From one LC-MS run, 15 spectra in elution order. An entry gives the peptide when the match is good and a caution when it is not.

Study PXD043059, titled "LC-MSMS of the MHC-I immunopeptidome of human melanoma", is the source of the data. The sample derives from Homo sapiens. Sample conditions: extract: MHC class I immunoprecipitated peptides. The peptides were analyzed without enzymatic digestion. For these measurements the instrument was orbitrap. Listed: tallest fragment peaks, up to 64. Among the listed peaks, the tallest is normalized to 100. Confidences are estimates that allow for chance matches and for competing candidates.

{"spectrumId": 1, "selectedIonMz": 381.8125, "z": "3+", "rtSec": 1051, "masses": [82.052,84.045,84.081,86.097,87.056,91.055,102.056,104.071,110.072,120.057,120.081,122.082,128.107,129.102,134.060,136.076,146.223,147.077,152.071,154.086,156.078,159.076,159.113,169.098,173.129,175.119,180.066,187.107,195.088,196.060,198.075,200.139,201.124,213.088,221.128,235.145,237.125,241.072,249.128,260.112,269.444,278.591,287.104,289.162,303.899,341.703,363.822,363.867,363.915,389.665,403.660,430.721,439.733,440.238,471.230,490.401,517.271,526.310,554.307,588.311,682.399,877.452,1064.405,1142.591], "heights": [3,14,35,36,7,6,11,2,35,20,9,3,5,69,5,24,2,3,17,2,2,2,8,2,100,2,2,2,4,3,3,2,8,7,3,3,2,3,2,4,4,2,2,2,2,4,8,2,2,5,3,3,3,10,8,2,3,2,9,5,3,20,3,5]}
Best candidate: no reliable match

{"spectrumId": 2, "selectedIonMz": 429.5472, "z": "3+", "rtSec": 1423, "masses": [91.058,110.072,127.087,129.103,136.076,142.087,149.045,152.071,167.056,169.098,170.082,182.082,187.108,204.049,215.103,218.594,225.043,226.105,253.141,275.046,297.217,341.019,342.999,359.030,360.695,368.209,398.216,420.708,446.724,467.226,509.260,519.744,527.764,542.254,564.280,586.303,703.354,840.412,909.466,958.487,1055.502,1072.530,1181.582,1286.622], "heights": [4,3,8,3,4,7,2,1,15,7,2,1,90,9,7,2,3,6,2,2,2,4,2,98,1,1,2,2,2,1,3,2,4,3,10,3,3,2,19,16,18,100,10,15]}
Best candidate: DVNTHRPREY (99%)
Fragment matches:
110.072 → imm H
136.076 → imm Y
182.082 → y1
187.108 → a2
215.103 → b2
360.695 → y5 2+
420.708 → y6-NH3 2+
467.226 → y3
509.260 → internal-NTHR
527.764 → y8-H2O 2+
564.280 → y4
586.303 → y9 2+
703.354 → y5-NH3
840.412 → y6-NH3
958.487 → y7
1055.502 → y8-NH3
1072.530 → y8
1286.622 → prec

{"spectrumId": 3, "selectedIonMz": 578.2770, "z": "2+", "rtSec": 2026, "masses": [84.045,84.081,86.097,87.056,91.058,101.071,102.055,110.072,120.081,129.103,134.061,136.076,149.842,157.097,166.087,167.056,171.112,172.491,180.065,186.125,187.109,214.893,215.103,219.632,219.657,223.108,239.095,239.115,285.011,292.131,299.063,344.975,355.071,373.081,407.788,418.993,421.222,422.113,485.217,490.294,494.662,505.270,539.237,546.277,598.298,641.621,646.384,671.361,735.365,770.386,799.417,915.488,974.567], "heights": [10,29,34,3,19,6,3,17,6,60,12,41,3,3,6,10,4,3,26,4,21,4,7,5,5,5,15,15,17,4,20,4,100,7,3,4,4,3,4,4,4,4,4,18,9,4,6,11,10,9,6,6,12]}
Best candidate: no peptide assigned

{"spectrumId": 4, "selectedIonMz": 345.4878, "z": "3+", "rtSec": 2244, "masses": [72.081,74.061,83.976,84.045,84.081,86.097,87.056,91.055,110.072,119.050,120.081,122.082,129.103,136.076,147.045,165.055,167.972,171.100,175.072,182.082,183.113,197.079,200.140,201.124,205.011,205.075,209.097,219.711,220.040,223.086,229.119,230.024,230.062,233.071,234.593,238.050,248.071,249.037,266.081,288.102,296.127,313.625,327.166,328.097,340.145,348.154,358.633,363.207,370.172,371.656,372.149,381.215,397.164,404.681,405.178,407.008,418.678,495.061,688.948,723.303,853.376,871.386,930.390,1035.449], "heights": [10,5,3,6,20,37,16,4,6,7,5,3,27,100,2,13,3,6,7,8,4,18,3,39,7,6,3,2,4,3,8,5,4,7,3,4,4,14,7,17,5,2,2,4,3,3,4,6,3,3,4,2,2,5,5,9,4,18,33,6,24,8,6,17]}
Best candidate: not identified

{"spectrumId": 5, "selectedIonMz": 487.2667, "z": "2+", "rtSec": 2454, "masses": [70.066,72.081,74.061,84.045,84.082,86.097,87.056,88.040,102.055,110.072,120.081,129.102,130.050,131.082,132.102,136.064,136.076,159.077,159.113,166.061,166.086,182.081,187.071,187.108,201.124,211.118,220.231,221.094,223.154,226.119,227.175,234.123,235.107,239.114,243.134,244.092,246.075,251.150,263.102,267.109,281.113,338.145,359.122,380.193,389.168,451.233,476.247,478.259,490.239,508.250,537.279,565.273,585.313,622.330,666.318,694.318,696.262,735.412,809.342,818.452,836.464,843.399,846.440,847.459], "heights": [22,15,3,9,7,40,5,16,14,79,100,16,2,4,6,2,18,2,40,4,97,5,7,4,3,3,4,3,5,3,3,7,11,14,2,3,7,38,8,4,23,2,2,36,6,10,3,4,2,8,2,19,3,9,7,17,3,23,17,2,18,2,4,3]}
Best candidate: unidentified
Seems to contain ions of: LHEAGGEDF (2+, m/z 487.72): y1 166.086, b2 251.150, y2 281.113, b3 380.193, b4 451.233, b5 508.250, b6 565.273, b7 694.318, b8 809.342

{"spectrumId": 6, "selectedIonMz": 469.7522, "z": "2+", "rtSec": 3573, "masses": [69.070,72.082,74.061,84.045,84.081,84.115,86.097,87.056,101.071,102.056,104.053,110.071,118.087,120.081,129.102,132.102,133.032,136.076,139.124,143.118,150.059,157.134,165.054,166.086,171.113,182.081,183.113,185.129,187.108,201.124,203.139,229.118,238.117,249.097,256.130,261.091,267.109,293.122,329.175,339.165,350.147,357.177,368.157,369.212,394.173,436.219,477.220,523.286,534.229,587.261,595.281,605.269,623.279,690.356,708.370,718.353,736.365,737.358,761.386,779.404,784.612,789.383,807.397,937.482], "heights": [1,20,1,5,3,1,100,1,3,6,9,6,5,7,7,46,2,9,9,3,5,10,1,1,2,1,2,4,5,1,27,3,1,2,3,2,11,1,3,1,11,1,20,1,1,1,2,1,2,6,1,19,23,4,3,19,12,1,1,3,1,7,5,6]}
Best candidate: EHTPSALAI (95%)
Fragment matches:
74.061 → imm T
84.045 → imm E-H2O
86.097 → imm L/I
102.056 → a1
110.071 → imm H
132.102 → y1
185.129 → y2-H2O
203.139 → y2
238.117 → internal-PSA-H2O
249.097 → b2-H2O
256.130 → internal-PSA
267.109 → b2
350.147 → b3-H2O
357.177 → internal-TPSA
368.157 → b3
369.212 → internal-PSAL
534.229 → b5-H2O
595.281 → a6
605.269 → b6-H2O
623.279 → b6
708.370 → a7
718.353 → b7-H2O
736.365 → b7
779.404 → a8
789.383 → b8-H2O
807.397 → b8

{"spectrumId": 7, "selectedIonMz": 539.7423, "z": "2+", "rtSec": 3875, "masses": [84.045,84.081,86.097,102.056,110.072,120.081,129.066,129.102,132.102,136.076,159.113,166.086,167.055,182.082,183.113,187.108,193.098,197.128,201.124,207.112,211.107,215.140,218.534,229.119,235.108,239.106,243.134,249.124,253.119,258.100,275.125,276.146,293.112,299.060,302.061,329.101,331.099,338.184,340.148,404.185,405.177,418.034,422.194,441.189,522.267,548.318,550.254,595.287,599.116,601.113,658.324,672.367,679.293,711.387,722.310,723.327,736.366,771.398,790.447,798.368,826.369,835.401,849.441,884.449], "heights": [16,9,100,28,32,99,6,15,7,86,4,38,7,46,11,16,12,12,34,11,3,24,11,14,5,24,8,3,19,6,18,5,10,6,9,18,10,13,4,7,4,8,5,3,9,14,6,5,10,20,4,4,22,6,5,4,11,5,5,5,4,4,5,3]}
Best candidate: HHFQEFSF (95%)
Fragment matches:
84.045 → imm E-H2O
102.056 → imm E
110.072 → imm H
120.081 → imm F
166.086 → y1
235.108 → y2-H2O
253.119 → y2
275.125 → b2
340.148 → b5 2+
404.185 → b3-H2O
405.177 → b6-NH3 2+
422.194 → b3
550.254 → b4
679.293 → b5
798.368 → a6
826.369 → b6

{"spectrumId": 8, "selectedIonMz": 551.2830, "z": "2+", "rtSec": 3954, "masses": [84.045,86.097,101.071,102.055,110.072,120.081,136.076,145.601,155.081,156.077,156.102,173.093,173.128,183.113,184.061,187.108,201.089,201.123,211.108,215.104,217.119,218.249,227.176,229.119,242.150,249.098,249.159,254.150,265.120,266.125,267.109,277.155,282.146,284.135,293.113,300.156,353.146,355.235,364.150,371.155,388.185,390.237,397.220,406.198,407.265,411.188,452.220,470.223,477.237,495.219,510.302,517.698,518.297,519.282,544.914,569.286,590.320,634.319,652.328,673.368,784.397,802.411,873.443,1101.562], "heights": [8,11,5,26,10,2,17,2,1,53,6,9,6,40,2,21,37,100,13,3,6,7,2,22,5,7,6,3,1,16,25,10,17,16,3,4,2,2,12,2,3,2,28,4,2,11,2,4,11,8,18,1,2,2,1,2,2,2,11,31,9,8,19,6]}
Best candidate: EVAEYLLQH (99%)
Fragment matches:
84.045 → imm E-H2O
86.097 → imm L/I
101.071 → imm Q
102.055 → a1
110.072 → imm H
136.076 → imm Y
156.077 → y1
173.093 → internal-AE-CO
201.089 → internal-AE
201.123 → a2
211.108 → b2-H2O
227.176 → internal-LL
229.119 → b2
242.150 → internal-LQ
249.159 → internal-YL-CO
265.120 → internal-EY-CO
266.125 → y2-H2O
267.109 → y2-NH3
277.155 → internal-YL
282.146 → b3-H2O
284.135 → y2
293.113 → internal-EY
300.156 → b3
355.235 → internal-LLQ
364.150 → internal-AEY
388.185 → internal-EYL-H2O
390.237 → internal-YLL
397.220 → y3
406.198 → internal-EYL
411.188 → b4-H2O
477.237 → internal-AEYL
510.302 → y4
518.297 → internal-YLLQ
519.282 → internal-EYLL
673.368 → y5
784.397 → y6-H2O
802.411 → y6
873.443 → y7
1101.562 → prec

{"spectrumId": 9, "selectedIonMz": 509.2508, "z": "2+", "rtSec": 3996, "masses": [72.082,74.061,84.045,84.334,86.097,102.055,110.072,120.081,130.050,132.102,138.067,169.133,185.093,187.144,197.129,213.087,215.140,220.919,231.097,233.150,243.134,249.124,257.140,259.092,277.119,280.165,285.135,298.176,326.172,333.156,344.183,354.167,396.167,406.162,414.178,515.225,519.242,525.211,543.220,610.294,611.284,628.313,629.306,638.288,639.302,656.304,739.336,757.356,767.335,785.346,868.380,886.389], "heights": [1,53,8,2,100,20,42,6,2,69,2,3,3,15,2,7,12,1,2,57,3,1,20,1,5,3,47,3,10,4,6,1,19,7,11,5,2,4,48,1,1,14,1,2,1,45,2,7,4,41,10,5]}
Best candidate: HFEELETI (95%)
Fragment matches:
74.061 → imm T
84.045 → imm E-H2O
86.097 → imm L/I
102.055 → imm E
110.072 → imm H
120.081 → imm F
132.102 → y1
213.087 → internal-ET-H2O
215.140 → y2-H2O
231.097 → internal-ET
233.150 → y2
243.134 → internal-EL
249.124 → internal-FE-CO
257.140 → a2
259.092 → internal-EE
277.119 → internal-FE
285.135 → b2
344.183 → y3-H2O
396.167 → b3-H2O
406.162 → internal-FEE
414.178 → b3
515.225 → a4
519.242 → internal-FEEL
525.211 → b4-H2O
543.220 → b4
628.313 → a5
638.288 → b5-H2O
656.304 → b5
757.356 → a6
767.335 → b6-H2O
785.346 → b6
868.380 → b7-H2O
886.389 → b7

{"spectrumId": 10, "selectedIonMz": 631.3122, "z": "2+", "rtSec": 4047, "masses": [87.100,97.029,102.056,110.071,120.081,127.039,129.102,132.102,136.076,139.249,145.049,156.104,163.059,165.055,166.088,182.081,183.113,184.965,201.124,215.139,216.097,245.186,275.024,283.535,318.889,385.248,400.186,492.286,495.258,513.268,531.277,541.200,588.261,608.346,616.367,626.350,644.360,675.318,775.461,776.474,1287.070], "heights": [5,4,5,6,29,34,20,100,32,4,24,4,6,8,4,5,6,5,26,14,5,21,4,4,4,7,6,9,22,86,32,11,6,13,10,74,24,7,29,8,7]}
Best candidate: unknown

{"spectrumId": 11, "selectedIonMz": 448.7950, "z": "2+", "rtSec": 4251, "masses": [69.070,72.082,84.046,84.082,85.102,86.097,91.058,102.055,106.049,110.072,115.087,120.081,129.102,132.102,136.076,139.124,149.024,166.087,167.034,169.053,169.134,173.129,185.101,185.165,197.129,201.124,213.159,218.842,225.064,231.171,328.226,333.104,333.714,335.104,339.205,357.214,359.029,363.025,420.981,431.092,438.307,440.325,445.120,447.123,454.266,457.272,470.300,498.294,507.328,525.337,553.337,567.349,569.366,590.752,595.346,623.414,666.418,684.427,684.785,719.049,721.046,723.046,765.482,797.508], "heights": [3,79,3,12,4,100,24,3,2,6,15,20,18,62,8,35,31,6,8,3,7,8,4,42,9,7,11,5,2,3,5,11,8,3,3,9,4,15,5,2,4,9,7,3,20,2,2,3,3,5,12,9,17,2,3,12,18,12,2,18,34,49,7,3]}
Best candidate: VIKVEPVI (90%)
Fragment matches:
72.082 → imm V
84.046 → imm E-H2O
84.082 → imm K-NH3
86.097 → imm L/I
102.055 → imm E
132.102 → y1
169.134 → internal-PV-CO
185.165 → a2
197.129 → internal-PV
213.159 → b2
231.171 → y2
328.226 → y3
333.714 → b6 2+
339.205 → internal-KVE-H2O
357.214 → internal-KVE
440.325 → b4
454.266 → internal-KVEP
457.272 → y4
470.300 → internal-IKVE
569.366 → b5
666.418 → b6
684.427 → y6
765.482 → b7
797.508 → y7

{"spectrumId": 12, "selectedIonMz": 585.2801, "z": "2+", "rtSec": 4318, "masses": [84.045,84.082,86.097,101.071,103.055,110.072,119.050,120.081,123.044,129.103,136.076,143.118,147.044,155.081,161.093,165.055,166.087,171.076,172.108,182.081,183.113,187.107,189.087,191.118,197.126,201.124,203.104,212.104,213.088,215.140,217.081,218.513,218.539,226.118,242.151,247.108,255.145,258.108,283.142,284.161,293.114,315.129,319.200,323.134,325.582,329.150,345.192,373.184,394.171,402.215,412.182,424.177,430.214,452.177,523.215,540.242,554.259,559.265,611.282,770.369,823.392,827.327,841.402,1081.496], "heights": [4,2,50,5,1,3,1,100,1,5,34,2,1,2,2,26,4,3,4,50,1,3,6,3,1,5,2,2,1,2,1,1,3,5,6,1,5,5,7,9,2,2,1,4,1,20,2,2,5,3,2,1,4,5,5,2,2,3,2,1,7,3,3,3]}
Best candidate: STIQEGPGAFY (90%)
Fragment matches:
84.045 → imm E-H2O
86.097 → imm L/I
101.071 → imm Q
120.081 → imm F
136.076 → imm Y
155.081 → internal-GP
161.093 → a2
171.076 → b2-H2O
182.081 → y1
189.087 → b2
212.104 → internal-GPG
215.140 → internal-TI
226.118 → internal-PGA
242.151 → internal-IQ
258.108 → internal-QE
283.142 → internal-GPGA
284.161 → b3-H2O
315.129 → internal-QEG
329.150 → y2
412.182 → internal-QEGP
554.259 → y5
611.282 → y6
770.369 → b8
823.392 → b9-H2O
841.402 → b9

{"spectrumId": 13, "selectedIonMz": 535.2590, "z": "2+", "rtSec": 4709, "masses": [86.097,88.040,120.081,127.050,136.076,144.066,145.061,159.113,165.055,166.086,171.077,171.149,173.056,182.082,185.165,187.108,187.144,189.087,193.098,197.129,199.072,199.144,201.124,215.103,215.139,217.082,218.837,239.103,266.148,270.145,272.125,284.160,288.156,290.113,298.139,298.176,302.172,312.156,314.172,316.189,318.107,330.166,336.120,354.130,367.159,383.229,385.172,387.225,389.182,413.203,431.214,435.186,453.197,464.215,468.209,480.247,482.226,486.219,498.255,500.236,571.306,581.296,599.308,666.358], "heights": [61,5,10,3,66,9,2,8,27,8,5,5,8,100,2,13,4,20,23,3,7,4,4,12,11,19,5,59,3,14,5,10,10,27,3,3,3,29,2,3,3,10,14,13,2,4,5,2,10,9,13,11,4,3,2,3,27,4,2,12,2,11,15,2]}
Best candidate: DTITSVVDGY (98%)
Fragment matches:
86.097 → imm L/I
88.040 → a1
136.076 → imm Y
145.061 → internal-DG-CO
159.113 → internal-SV-CO
171.149 → internal-VV-CO
173.056 → internal-DG
182.082 → y1
187.108 → internal-SV
187.144 → internal-TI-CO
189.087 → a2
197.129 → internal-TI-H2O
199.072 → b2-H2O
199.144 → internal-VV
215.103 → internal-VD
215.139 → internal-TI
217.082 → b2
239.103 → y2
270.145 → internal-TSV-H2O
272.125 → internal-VDG
288.156 → internal-TSV
298.176 → internal-TIT-H2O
302.172 → a3
312.156 → b3-H2O
314.172 → internal-VVD
316.189 → internal-TIT
330.166 → b3
336.120 → y3-H2O
354.130 → y3
387.225 → internal-TSVV
413.203 → b4-H2O
431.214 → b4
435.186 → y4-H2O
453.197 → y4
500.236 → b5-H2O
599.308 → b6-H2O

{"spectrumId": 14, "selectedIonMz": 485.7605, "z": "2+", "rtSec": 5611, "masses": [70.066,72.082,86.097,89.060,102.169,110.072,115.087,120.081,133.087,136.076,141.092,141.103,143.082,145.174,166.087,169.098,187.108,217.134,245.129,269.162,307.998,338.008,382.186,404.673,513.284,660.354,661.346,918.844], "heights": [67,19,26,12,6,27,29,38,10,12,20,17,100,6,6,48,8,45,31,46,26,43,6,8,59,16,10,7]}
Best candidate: unknown

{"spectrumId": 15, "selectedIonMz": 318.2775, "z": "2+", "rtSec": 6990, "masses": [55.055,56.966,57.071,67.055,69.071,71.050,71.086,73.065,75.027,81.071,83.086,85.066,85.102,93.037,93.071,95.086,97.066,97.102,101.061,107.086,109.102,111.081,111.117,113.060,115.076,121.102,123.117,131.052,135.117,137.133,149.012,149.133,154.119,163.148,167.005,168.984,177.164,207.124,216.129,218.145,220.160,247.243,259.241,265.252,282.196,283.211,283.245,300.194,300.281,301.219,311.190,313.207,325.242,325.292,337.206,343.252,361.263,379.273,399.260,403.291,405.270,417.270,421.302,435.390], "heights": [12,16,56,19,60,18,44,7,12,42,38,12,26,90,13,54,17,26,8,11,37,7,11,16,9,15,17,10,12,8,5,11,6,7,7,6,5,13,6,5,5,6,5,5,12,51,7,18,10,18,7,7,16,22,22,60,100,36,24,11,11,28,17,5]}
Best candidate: no peptide assigned